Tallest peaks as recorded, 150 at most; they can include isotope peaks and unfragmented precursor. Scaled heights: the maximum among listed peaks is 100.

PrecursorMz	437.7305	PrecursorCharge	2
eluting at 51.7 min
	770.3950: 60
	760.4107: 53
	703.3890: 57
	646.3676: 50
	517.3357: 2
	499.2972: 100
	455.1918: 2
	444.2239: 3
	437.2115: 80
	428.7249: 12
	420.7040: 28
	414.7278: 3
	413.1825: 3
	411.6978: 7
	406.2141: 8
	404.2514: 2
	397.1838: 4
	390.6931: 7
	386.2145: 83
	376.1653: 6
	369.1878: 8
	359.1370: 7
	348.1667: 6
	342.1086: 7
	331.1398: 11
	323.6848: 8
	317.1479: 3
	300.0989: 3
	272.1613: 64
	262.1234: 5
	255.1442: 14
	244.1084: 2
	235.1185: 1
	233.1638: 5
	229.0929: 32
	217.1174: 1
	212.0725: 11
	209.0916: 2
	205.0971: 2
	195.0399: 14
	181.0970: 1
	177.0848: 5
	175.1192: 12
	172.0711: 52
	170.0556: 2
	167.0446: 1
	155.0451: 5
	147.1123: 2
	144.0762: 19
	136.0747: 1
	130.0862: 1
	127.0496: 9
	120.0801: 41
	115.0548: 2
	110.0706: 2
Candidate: NGGFLNPR
Probability correct: 0.99
Alternative assignments: n/a
Calculated monoisotopic mass: 873.4457 Da
Precursor mass error: +0.9 ppm
Share of listed intensity explained: 61%
Marked peaks: imm. F at 120.08; a2 at 144.08; b2-NH3 at 155.05; b2 at 172.07; y1 at 175.12; int. GF at 205.10; b3 at 229.09; y2-NH3 at 255.14; y5++ at 323.68; a4 at 348.17; b4-NH3 at 359.14; y3-NH3 at 369.19; b4 at 376.17; y3 at 386.21; p-H2O++ at 428.72; y4 at 499.30; y5 at 646.37; y6 at 703.39; y7 at 760.41

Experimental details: Species of origin: Heligmosomoides polygyrus bakeri. Sample conditions: material: excretory-secretory products; time: L4 stage (6 days post infection). Proteolytic enzyme: trypsin. Source instrument: LTQ Orbitrap Elite.